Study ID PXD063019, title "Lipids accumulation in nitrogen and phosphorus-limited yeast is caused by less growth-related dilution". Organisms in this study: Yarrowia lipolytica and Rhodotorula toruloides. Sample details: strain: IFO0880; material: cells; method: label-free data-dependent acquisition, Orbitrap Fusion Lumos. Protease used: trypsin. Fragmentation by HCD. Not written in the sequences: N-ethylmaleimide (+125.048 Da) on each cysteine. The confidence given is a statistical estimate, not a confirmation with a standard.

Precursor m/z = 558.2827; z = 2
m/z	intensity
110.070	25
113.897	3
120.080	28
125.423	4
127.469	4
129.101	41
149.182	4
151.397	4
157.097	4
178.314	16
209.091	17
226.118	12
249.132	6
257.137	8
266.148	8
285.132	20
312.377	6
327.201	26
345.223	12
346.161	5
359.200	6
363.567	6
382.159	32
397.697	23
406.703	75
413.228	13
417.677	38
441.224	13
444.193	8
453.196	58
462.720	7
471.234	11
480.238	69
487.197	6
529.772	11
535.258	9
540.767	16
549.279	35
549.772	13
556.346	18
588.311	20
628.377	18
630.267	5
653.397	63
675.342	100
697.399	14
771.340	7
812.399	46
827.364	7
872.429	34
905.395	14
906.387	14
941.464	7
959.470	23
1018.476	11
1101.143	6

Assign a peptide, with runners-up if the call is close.
GVFHSNELGR [99%]

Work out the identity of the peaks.
110.070 imm H
120.080 imm F
129.101 a2
157.097 b2
257.137 int. FH-CO
285.132 int. FH
345.223 y3
397.697 y7-H2O^2+
406.703 y7^2+
413.228 a4
441.224 b4
471.234 int. VFHS
480.238 y8^2+
529.772 y9^2+
549.279 parent-H2O^2+
549.772 parent-NH3^2+
588.311 y5
675.342 y6
771.340 b7
812.399 y7
959.470 y8

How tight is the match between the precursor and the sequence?
Computed m/z 558.2833, giving -1.0 ppm error.

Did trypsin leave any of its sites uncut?
Missed sites: 0.

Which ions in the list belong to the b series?
b2, b4 and b7.

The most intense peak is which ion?
At m/z 675.342: y6, corresponding to the last 6 residues (SNELGR), charge 1+.